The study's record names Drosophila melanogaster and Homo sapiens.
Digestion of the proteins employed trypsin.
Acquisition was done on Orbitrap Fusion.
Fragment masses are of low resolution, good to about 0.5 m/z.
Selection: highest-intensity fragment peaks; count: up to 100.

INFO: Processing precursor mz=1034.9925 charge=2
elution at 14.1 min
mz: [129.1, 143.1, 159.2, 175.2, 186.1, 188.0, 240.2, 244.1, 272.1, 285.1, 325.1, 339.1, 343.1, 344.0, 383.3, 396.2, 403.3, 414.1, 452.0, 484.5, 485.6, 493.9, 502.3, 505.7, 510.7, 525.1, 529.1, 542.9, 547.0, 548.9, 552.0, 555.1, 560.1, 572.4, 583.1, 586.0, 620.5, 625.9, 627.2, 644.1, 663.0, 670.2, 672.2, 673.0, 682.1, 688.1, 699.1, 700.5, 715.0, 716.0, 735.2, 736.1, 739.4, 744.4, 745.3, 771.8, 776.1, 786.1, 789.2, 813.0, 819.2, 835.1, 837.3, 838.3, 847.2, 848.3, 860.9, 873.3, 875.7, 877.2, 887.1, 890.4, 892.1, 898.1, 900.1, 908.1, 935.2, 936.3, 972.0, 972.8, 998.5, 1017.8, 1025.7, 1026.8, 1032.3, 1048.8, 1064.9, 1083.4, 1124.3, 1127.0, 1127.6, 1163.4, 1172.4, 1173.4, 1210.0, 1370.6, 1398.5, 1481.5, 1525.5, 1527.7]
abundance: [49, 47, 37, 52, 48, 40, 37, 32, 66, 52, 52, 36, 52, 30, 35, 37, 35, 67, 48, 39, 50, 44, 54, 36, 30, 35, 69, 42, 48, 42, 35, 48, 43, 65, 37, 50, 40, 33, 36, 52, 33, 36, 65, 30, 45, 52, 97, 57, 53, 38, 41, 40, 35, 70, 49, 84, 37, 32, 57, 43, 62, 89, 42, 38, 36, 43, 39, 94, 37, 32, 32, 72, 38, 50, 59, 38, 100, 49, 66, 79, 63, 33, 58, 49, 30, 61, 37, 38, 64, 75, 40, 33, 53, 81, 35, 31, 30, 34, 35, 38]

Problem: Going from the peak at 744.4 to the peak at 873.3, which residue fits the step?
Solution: Taking the difference yields 128.9, in agreement with glutamate (E), residue mass 129.0.

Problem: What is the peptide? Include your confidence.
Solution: EAAAAEEPQPSDEGDVVAKR
How sure: 0.99
Competing matches: nothing close

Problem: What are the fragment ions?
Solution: 244.1 is a3; 272.1 is b3; 325.1 is b4-H2O; 343.1 is b4; 414.1 is b5; 572.4 is y5; 672.2 is b7; 673.0 is b7 iso1; 744.4 is y7; 873.3 is y8; 1025.7 is prec-H2O++; 1172.4 is y11